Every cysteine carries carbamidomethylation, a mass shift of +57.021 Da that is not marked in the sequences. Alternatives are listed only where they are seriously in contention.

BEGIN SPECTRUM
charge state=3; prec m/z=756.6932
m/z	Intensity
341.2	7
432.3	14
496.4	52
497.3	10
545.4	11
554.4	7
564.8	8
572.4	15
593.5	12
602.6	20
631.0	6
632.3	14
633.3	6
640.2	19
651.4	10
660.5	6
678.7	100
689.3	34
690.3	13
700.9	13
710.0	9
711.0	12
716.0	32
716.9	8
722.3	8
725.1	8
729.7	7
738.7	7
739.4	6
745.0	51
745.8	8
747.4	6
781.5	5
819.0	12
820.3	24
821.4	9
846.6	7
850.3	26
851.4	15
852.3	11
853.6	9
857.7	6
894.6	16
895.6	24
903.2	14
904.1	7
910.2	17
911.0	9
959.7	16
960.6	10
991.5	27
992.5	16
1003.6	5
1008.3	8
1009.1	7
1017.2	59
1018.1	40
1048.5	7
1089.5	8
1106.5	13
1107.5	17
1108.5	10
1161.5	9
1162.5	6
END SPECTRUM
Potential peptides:
1. M(ox)PSAVGYQPTLGTEMGSLQER | 90%
Formula: C95H154N26O34S2
Calculated mass: 2267.0562 Da
Error: +0.7 ppm
Bonds covered: 9 of 20
Measured neutral mass: 2267.058 Da
Labelled peaks: 432.3 = y3, 545.4 = y4 or y10-H2O^2+, 554.4 = y10^2+, 572.4 = b11-H2O^2+, 632.3 = y5, 633.3 = y5 M+1, 651.4 = b13-H2O^2+, 660.5 = b13^2+, 689.3 = y6, 690.3 = y6 M+1, 710.0 = y13^2+, 716.0 = b14-H2O^2+, 722.3 = b7, 725.1 = b14^2+, 781.5 = b15-H2O^2+, 819.0 = b16^2+, 820.3 = y7, 821.4 = y7 M+1, 846.6 = y15-H2O^2+, 850.3 = b8, 851.4 = b8 M+1, 1003.6 = y19-H2O^2+, 1048.5 = b10, 1089.5 = y10-H2O, 1107.5 = y10, 1108.5 = y10 M+1, 1161.5 = b11, 1162.5 = b11 M+1

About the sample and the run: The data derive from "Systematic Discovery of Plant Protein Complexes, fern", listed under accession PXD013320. The sample is from Ceratopteris richardii. Conditions of this sample: run type: fraction series; material: frond extract; extract: native extract, size exclusion chromatography. Proteins were cut into peptides with trypsin. Analysis was carried out on Orbitrap Fusion. Fragment m/z values are accurate only to about 0.5.